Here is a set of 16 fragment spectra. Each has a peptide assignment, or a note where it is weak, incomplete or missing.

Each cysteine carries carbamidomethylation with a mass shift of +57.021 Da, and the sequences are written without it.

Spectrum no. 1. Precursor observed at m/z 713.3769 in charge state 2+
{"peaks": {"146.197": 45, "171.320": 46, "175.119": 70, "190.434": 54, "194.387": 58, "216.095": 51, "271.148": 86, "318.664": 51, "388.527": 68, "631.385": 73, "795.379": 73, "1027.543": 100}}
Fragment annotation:
| m/z | ion |
|---|---|
| 175.119 | y1 +R |
| 631.385 | y5 |
| 1027.543 | y9 |
| 271.148 | b2 +NR |
| 795.379 | b7 |
Match: NRQPPSDEIITR
Match confidence: 90%
Other contenders: none in contention
Formula: C59H100N20O21; Calculated mass: 1424.7372 Da; Matched intensity: 52%; Measured neutral mass: 1424.739 Da

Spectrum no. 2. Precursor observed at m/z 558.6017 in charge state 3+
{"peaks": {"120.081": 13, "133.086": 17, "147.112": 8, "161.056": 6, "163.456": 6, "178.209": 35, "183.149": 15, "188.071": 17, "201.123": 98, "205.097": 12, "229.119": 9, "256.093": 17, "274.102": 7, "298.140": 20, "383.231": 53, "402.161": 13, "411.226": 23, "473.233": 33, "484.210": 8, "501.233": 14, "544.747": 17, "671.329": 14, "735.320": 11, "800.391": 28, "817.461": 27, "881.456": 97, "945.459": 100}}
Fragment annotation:
| m/z | ion |
|---|---|
| 147.112 | y1 +K |
| 735.320 | y5 |
| 945.459 | y7 +PI |
| 473.233 | y7^2 |
| 229.119 | b2 +DI |
| 881.456 | y7-CH4SO |
| 484.210 | b5-H2O |
| 201.123 | a2 |
| 256.093 | internal-DGT-H2O |
| 274.102 | internal-DGT |
| 402.161 | internal-DGTQ |
| 120.081 | immonium F |
Match: DIDGTQVPIM(ox)M(ox)FFK
Match confidence: 90%
Other contenders: none in contention
Formula: C75H116N16O23S2; Calculated mass: 1672.7841 Da; Matched intensity: 58%; Measured neutral mass: 1672.783 Da

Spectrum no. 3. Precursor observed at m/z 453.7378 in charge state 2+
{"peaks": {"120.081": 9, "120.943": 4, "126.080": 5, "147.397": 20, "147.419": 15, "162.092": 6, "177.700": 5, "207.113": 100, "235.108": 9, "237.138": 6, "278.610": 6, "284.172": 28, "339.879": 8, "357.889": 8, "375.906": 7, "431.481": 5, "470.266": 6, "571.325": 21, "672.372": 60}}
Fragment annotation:
| m/z | ion |
|---|---|
| 284.172 | y2 +HK |
| 470.266 | y4 +SV |
| 571.325 | y5 +T |
| 672.372 | y6 +T |
| 235.108 | b2 +SF |
| 207.113 | a2 |
| 120.081 | immonium F |
Match: SFTTSVHK
Match confidence: 95%
Other contenders: none in contention
Formula: C40H63N11O13; Calculated mass: 905.4607 Da; Matched intensity: 71%; Measured neutral mass: 905.461 Da

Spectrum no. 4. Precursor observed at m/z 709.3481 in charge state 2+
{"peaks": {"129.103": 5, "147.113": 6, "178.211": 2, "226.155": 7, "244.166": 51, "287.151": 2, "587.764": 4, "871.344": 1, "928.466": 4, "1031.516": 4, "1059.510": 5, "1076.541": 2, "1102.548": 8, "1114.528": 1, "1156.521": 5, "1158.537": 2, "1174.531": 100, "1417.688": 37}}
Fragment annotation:
| m/z | ion |
|---|---|
| 147.113 | y1 +K |
| 244.166 | y2 +P |
| 1114.528 | y10 |
| 928.466 | b8 |
| 1059.510 | b9 +M |
| 1174.531 | b10 +D |
| 587.764 | b10^2 |
| 129.103 | y1-H2O |
| 226.155 | y2-H2O |
| 287.151 | b2-NH3 |
| 1156.521 | b10-H2O |
| 1031.516 | a9 |
| 1417.688 | parent |
Match: FRHESTLGMDPK
Match confidence: 90%
Other contenders: none in contention
Formula: C61H96N18O19S; Calculated mass: 1416.6820 Da; Matched intensity: 94%; Measured neutral mass: 1416.682 Da

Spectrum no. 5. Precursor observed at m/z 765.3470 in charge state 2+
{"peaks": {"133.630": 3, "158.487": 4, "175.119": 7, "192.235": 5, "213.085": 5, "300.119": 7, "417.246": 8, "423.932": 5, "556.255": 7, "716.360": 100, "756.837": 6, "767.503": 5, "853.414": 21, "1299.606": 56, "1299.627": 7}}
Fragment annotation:
| m/z | ion |
|---|---|
| 175.119 | y1 +R |
| 417.246 | y3 +LE |
| 716.360 | y6 +PSD |
| 853.414 | y7 +H |
| 1299.606 | y11 |
| 213.085 | b2-H2O |
| 756.837 | parent-NH3^2 |
| 300.119 | internal-PSD |
Match: ETPSDFHPSDLER
Match confidence: 90%
Other contenders: none in contention
Formula: C65H96N18O25; Calculated mass: 1528.6794 Da; Matched intensity: 85%; Measured neutral mass: 1528.679 Da

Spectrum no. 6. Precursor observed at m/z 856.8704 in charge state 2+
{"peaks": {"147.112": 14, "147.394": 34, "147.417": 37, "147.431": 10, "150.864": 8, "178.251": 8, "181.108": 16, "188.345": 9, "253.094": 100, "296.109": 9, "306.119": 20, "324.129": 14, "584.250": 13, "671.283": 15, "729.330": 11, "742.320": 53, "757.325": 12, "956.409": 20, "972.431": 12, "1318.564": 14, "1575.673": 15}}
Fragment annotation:
| m/z | ion |
|---|---|
| 147.112 | y1 +K |
| 584.250 | y4 +NCY |
| 671.283 | y5 +S |
| 742.320 | y6 +A |
| 956.409 | y8 +VD |
| 1318.564 | y11 +TNF |
| 1575.673 | y14 +DAA |
| 253.094 | b2 +HD |
| 324.129 | b3 +A |
| 757.325 | b7 |
| 306.119 | b3-H2O |
| 729.330 | a7 |
Match: HDAATNFVDASNCYK
Match confidence: 99%
Other contenders: none in contention
Formula: C72H105N21O26S; Calculated mass: 1711.7260 Da; Matched intensity: 68%; Measured neutral mass: 1711.726 Da

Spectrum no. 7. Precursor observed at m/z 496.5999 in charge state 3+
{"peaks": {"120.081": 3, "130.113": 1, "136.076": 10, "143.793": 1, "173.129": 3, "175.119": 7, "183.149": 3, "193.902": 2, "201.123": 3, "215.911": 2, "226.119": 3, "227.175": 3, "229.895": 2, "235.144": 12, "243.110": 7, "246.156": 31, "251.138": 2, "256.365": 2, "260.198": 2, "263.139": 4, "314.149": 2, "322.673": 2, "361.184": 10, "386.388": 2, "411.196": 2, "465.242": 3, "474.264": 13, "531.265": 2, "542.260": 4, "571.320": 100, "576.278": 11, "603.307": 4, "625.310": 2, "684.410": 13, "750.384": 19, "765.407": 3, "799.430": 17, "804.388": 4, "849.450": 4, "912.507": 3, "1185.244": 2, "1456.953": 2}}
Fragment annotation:
| m/z | ion |
|---|---|
| 175.119 | y1 +R |
| 246.156 | y2 +A |
| 361.184 | y3 +D |
| 474.264 | y4 +L |
| 571.320 | y5 +P |
| 684.410 | y6 +L |
| 799.430 | y7 +D |
| 912.507 | y8 +L |
| 263.139 | b2 +YV |
| 576.278 | b5 +ANQ |
| 804.388 | b7 +LD |
| 235.144 | a2 |
| 243.110 | internal-NQ |
| 136.076 | immonium Y |
Match: YVANQLDLPLDAR
Match confidence: 99%
Other contenders: none in contention
Formula: C66H106N18O21; Calculated mass: 1486.7780 Da; Matched intensity: 73%; Measured neutral mass: 1486.778 Da

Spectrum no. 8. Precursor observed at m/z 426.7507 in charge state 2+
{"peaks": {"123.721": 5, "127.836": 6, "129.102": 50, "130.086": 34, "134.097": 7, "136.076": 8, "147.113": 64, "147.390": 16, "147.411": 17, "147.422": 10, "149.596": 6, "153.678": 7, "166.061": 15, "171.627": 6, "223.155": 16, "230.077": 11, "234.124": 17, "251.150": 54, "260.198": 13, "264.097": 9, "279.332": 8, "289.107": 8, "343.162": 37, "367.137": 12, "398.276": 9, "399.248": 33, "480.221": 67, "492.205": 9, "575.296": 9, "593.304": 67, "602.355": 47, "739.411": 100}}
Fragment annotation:
| m/z | ion |
|---|---|
| 147.113 | y1 +K |
| 260.198 | y2 +I |
| 602.355 | y5 +NDL |
| 739.411 | y6 +H |
| 251.150 | b2 +LH |
| 480.221 | b4 +ND |
| 593.304 | b5 +L |
| 129.102 | y1-H2O |
| 130.086 | y1-NH3 |
| 575.296 | b5-H2O |
| 223.155 | a2 |
| 230.077 | internal-ND |
| 343.162 | internal-NDL |
| 367.137 | internal-HND |
Match: LHNDLIK
Match confidence: 90%
Other contenders: none in contention
Formula: C38H65N11O11; Calculated mass: 851.4865 Da; Matched intensity: 75%; Measured neutral mass: 851.487 Da

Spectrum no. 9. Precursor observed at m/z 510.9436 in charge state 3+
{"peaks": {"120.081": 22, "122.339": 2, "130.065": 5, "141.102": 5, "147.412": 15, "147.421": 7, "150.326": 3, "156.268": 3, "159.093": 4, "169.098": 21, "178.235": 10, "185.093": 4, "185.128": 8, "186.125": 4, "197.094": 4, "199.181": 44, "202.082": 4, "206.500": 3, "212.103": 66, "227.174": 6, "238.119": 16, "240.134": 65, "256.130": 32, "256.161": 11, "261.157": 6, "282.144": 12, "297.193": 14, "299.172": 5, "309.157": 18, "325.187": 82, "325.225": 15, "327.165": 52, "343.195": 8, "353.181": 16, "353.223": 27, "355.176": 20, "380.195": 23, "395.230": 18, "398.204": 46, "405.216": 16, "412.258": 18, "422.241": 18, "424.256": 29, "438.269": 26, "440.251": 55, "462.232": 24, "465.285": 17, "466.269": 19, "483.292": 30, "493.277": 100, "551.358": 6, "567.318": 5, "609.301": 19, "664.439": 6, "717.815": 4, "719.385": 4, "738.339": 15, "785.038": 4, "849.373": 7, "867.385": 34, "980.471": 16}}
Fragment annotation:
| m/z | ion |
|---|---|
| 261.157 | y2 +NK |
| 462.232 | y4 +SN |
| 609.301 | y5 +F |
| 738.339 | y6 +E |
| 867.385 | y7 +E |
| 980.471 | y8 +I |
| 227.174 | b2 +II |
| 438.269 | b4 +PN |
| 551.358 | b5 +I |
| 664.439 | b6 +I |
| 849.373 | y7-H2O |
| 199.181 | a2 |
| 120.081 | immonium F |
Match: IIPNIIEEFSNNK
Match confidence: 99%
Other contenders: none in contention
Formula: C69H111N17O22; Calculated mass: 1529.8090 Da; Matched intensity: 19%; Measured neutral mass: 1529.809 Da

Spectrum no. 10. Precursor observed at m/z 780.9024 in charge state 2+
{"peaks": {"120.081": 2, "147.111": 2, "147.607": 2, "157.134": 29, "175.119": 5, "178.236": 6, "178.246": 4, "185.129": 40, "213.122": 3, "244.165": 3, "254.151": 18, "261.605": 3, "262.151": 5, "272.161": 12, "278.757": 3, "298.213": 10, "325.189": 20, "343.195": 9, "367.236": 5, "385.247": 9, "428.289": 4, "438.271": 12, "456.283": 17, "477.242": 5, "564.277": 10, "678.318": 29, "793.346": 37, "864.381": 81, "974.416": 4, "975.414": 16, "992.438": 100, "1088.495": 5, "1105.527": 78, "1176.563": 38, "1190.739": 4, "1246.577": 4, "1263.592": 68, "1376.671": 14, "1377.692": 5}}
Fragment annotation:
| m/z | ion |
|---|---|
| 175.119 | y1 +R |
| 262.151 | y2 +S |
| 477.242 | y4 +SQ |
| 564.277 | y5 +S |
| 678.318 | y6 +N |
| 793.346 | y7 +D |
| 864.381 | y8 +A |
| 992.438 | y9 +Q |
| 1105.527 | y10 +L |
| 1176.563 | y11 +A |
| 1263.592 | y12 +S |
| 1376.671 | y13 +L |
| 185.129 | b2 +AI |
| 298.213 | b3 +L |
| 385.247 | b4 +S |
| 456.283 | b5 +A |
| 975.414 | y9-NH3 |
| 1088.495 | y10-NH3 |
| 1246.577 | y12-NH3 |
| 367.236 | b4-H2O |
| 438.271 | b5-H2O |
| 157.134 | a2 |
| 428.289 | a5 |
| 254.151 | internal-LSA-H2O |
| 272.161 | internal-LSA |
Match: AILSALQADNSSQSR
Match confidence: 99%
Other contenders: none in contention
Formula: C63H109N21O25; Calculated mass: 1559.7903 Da; Matched intensity: 90%; Measured neutral mass: 1559.790 Da

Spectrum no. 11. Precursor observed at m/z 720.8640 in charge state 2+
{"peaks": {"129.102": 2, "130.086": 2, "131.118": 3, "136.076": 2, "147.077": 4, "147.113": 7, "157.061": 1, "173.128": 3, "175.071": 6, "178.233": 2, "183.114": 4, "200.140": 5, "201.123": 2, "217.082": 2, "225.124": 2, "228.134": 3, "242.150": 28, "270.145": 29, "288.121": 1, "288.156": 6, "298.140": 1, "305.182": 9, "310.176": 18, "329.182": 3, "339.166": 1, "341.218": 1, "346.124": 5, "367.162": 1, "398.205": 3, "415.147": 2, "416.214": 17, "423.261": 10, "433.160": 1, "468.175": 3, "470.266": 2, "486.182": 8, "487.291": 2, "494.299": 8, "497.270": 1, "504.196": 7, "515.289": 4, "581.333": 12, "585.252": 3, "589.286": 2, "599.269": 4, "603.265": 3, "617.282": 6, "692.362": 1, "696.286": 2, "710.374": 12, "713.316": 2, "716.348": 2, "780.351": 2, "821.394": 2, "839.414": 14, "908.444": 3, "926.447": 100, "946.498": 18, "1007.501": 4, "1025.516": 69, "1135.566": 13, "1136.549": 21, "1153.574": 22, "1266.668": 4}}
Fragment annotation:
| m/z | ion |
|---|---|
| 147.113 | y1 +K |
| 310.176 | y2 +Y |
| 423.261 | y3 +L |
| 494.299 | y4 +A |
| 581.333 | y5 +S |
| 710.374 | y6 +E |
| 839.414 | y7 +E |
| 926.447 | y8 +S |
| 1025.516 | y9 +V |
| 1153.574 | y10 +Q |
| 1266.668 | y11 +L |
| 175.071 | b2 +SS |
| 288.156 | b3 +L |
| 416.214 | b4 +Q |
| 129.102 | y1-H2O |
| 130.086 | y1-NH3 |
| 692.362 | y6-H2O |
| 908.444 | y8-H2O |
| 1007.501 | y9-H2O |
| 1135.566 | y10-H2O |
| 1136.549 | y10-NH3 |
| 157.061 | b2-H2O |
| 270.145 | b3-H2O |
| 398.205 | b4-H2O |
| 497.270 | b5-H2O |
| 147.077 | a2 |
| 173.128 | internal-SL-CO |
| 183.114 | internal-SL-H2O |
| 200.140 | internal-QV-CO |
| 201.123 | internal-SL |
| 217.082 | internal-SE |
| 228.134 | internal-QV |
| 242.150 | internal-LQ |
| 288.121 | internal-ESA |
| 329.182 | internal-SLQ |
| 341.218 | internal-LQV |
| 346.124 | internal-SEE |
| 433.160 | internal-SEES |
| 136.076 | immonium Y |
Match: SSLQVSEESALYK
Match confidence: 99%
Other contenders: none in contention
Formula: C62H101N15O24; Calculated mass: 1439.7144 Da; Matched intensity: 83%; Measured neutral mass: 1439.713 Da

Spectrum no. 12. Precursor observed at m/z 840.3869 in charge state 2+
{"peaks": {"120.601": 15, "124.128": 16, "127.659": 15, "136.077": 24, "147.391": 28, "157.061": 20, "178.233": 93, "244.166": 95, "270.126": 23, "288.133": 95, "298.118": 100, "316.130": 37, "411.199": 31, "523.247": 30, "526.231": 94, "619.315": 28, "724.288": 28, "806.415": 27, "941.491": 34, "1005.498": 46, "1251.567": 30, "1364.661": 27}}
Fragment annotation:
| m/z | ion |
|---|---|
| 244.166 | y2 +PK |
| 619.315 | y5 +LM(ox)D |
| 1005.498 | y9 |
| 1251.567 | y11 +DM |
| 1364.661 | y12 +L |
| 316.130 | b2 +EW |
| 298.118 | b2-H2O |
| 526.231 | b4-H2O |
| 288.133 | a2 |
Match: EWLDMAESVLM(ox)DPK
Match confidence: 90%
Other contenders: none in contention
Formula: C73H114N16O25S2; Calculated mass: 1678.7582 Da; Matched intensity: 59%; Measured neutral mass: 1678.759 Da

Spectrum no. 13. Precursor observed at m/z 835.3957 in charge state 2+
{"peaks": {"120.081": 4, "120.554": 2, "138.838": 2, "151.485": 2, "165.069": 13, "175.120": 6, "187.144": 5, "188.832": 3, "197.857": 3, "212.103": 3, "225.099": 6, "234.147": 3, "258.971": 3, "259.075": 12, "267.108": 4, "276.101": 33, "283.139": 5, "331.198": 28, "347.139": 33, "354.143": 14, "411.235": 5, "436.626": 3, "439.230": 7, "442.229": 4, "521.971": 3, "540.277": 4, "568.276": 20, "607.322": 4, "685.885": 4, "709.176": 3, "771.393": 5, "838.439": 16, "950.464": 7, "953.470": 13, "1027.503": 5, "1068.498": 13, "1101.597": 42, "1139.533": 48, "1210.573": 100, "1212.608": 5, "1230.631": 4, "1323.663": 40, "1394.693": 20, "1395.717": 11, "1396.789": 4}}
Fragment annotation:
| m/z | ion |
|---|---|
| 175.120 | y1 +R |
| 838.439 | y7 |
| 953.470 | y8 +D |
| 1068.498 | y9 +D |
| 1139.533 | y10 +A |
| 1210.573 | y11 +A |
| 1323.663 | y12 +I |
| 1394.693 | y13 +A |
| 276.101 | b2 +M(ox)Q |
| 347.139 | b3 +A |
| 212.103 | b2-CH4SO |
| 259.075 | b2-NH3 |
| 283.139 | b3-CH4SO |
| 120.081 | immonium F |
Match: M(ox)QAIAADDFSTSLQR
Match confidence: 99%
Other contenders: none in contention
Formula: C69H112N20O26S; Calculated mass: 1668.7777 Da; Matched intensity: 60%; Measured neutral mass: 1668.777 Da

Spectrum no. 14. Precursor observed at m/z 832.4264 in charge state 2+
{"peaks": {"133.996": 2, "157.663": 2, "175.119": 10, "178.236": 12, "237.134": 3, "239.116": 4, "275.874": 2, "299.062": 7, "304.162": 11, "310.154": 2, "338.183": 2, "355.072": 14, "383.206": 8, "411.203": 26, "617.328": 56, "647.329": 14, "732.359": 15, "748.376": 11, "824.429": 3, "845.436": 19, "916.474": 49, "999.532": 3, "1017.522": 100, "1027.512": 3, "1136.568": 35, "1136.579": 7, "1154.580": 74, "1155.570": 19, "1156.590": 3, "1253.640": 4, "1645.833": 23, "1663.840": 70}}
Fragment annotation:
| m/z | ion |
|---|---|
| 175.119 | y1 +R |
| 304.162 | y2 +E |
| 617.328 | y5 +ALE |
| 732.359 | y6 +D |
| 845.436 | y7 +L |
| 916.474 | y8 +A |
| 1017.522 | y9 +T |
| 1154.580 | y10 +H |
| 1253.640 | y11 +V |
| 411.203 | b3 +(pyro)-QWL |
| 647.329 | b5 +VH |
| 748.376 | b6 +T |
| 1136.568 | y10-H2O |
| 383.206 | a3 |
| 1663.840 | parent |
| 237.134 | internal-VH |
| 239.116 | internal-HT |
| 310.154 | internal-HTA |
| 338.183 | internal-VHT |
Match: (pyro)-QWLVHTALDALEER
Match confidence: 99%
Other contenders: none in contention
Formula: C75H114N20O23; Calculated mass: 1662.8366 Da; Matched intensity: 84%; Measured neutral mass: 1662.838 Da

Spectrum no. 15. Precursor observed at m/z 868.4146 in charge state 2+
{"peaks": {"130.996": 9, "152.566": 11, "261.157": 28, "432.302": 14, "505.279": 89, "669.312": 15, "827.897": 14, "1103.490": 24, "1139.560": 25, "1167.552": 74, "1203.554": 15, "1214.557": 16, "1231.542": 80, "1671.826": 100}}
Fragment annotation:
| m/z | ion |
|---|---|
| 261.157 | y2 +NK |
| 505.279 | y4 +PF |
| 669.312 | b5 |
| 1103.490 | b9 |
| 1231.542 | b10 +Q |
| 1167.552 | b10-CH4SO |
| 1203.554 | a10 |
Match: RPNWDSM(ox)SLQPFNK
Match confidence: 90%
Other contenders: none in contention
Formula: C76H114N22O23S; Calculated mass: 1734.8148 Da; Matched intensity: 63%; Measured neutral mass: 1734.815 Da

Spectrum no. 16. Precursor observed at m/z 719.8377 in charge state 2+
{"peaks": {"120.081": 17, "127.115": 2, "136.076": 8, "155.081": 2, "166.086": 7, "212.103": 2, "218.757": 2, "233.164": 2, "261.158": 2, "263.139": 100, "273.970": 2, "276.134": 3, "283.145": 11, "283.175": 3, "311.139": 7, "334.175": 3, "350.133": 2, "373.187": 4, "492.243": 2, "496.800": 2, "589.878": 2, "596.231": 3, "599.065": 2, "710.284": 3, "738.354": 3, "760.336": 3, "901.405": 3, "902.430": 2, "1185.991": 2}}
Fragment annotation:
| m/z | ion |
|---|---|
| 261.158 | y2 +NK |
| 263.139 | b2 +VY |
| 136.076 | immonium Y |
Match: VYLDEDVTNENK
Match confidence: 60%
Other contenders: none in contention
Measured neutral mass: 1437.661 Da

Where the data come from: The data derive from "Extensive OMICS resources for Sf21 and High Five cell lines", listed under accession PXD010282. Species in the dataset: Spodoptera frugiperda and Trichoplusia ni. The protease here was trypsin. Fragment peaks have been charge-reduced to 1+ wherever their charge could be determined.